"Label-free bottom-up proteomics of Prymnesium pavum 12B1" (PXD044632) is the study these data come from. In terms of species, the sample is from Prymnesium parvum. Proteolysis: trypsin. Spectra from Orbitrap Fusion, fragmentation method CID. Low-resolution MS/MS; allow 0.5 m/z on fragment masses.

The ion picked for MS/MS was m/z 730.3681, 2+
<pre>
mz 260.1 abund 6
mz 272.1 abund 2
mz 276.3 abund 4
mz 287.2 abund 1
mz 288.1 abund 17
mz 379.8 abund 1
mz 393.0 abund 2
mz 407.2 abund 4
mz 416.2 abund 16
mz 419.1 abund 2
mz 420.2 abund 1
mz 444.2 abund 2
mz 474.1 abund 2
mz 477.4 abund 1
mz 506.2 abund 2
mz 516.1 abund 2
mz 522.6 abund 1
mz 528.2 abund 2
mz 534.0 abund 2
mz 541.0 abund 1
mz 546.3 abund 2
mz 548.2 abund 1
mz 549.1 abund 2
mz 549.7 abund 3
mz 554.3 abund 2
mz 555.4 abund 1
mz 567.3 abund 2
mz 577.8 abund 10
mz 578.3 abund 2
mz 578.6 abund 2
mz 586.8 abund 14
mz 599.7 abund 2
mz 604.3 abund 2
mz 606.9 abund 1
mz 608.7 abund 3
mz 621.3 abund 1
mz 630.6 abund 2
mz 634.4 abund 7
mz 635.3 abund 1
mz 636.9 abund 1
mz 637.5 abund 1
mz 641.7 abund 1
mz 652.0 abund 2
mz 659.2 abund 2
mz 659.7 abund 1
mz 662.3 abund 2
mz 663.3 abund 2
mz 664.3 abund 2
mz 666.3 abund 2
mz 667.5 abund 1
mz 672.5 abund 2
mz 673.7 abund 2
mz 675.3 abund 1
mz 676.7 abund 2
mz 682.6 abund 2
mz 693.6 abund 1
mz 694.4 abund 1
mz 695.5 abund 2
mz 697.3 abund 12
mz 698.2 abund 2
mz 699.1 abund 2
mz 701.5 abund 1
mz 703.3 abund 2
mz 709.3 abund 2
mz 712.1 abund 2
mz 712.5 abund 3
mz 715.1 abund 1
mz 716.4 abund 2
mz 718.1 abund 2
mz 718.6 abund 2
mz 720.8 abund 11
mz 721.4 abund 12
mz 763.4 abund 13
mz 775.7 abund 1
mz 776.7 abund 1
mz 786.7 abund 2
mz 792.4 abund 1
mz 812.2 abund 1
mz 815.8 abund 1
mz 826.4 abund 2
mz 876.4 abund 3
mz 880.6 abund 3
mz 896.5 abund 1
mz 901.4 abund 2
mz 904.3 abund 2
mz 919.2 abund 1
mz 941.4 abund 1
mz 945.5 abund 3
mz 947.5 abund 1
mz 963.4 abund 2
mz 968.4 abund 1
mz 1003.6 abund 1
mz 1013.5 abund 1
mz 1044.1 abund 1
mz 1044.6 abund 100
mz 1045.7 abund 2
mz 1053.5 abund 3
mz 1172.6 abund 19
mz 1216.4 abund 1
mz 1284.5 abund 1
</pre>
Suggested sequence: TWQPAIEQVMTR
Confidence: confident
Runners-up: -
Calculated mass: 1458.7289 Da
Error: -5.0 ppm
Matched intensity: 63%
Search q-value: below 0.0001
Protein match: Eukaryotic translation initiation factor 3 subunit A (AB1Y20_015703, A0AB34JZA6)
Protein positions: 41-52
Neutral mass: 1458.722 Da
Residues the ladder does not order: T1-W2, P4-A5, T11-R12
Assigned peaks: 1044.6 [y9]; 1172.6 [y10]; 288.1 [b2]; 416.2 [b3]; 586.8 [y10^2+]; 763.4 [y6]; 697.3 [b6]; 721.4 [precursor-18^2+]; 577.8 [y10-18^2+]; 634.4 [y5]; 260.1 [a2]; 276.3 [y2]; 407.2 [y3]; 876.4 [y7]; 1053.5 [b9]; 698.2 [b6 isotope]; 1045.7 [y9 isotope]; 506.2 [y4]; 567.3 [b5-17]; 635.3 [y5 isotope]